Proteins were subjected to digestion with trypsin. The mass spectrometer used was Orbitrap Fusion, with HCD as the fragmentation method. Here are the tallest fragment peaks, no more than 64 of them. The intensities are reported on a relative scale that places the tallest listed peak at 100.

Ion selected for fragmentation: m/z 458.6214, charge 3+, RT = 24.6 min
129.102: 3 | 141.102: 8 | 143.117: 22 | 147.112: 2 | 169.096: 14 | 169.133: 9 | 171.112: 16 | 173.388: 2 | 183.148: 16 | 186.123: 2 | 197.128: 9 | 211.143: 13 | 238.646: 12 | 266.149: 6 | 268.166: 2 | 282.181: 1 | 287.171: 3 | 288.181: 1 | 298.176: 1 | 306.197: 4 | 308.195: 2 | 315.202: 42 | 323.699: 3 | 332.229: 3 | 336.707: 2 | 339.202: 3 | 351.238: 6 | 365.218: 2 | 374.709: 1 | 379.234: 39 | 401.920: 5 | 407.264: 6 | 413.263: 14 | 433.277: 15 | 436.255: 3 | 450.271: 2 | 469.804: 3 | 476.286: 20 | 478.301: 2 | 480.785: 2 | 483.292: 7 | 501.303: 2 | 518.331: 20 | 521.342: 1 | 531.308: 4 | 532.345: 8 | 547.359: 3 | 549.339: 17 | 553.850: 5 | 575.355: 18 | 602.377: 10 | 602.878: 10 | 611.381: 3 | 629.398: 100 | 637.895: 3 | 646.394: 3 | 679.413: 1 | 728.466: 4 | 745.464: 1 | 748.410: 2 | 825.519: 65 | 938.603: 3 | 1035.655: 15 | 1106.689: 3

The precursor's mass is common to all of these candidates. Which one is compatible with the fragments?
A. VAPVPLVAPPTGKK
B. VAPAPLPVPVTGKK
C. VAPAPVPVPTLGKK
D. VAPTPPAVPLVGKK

VAPAPLPVPVTGKK, option B. Per candidate, the matched b and y ions number 9 for A, 24 for B, 14 for C and 8 for D.

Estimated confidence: very strong, 99%
Ions assigned:
- 129.10: y1-H2O+
- 141.10: internal AP-CO
- 143.12: a2+
- 147.11: y1+
- 169.10: internal AP
- 169.13: internal PV-CO
- 171.11: b2+
- 183.15: internal PL-CO
- 186.12: internal GK
- 197.13: internal PV
- 211.14: internal PL
- 266.15: internal PAP
- 268.17: b3+
- 282.18: internal APL
- 287.17: internal TGK
- 298.18: internal PVT
- 306.20: y6-H2O++
- 308.20: internal PLP
- 315.20: y6++
- 332.23: y3+
- 339.20: b4+
- 379.23: internal PAPL
- 401.92: y12+++
- 407.26: internal PLPV
- 413.26: y8++
- 433.28: y4+
- 436.26: b5+
- 469.80: y9++
- 476.29: internal PAPLP
- 483.29: internal PVTGK
- 518.33: y10++
- 521.34: a6+
- 532.35: y5+
- 549.34: b6+
- 553.85: y11++
- 575.36: internal PAPLPV
- 602.38: y12++
- 602.88: y12++ M+1
- 611.38: y6-H2O+
- 629.40: y6+
- 637.90: y13++
- 646.39: b7+
- 728.47: y7+
- 745.46: b8+
- 825.52: y8+
- 938.60: y9+
- 1035.66: y10+
- 1106.69: y11+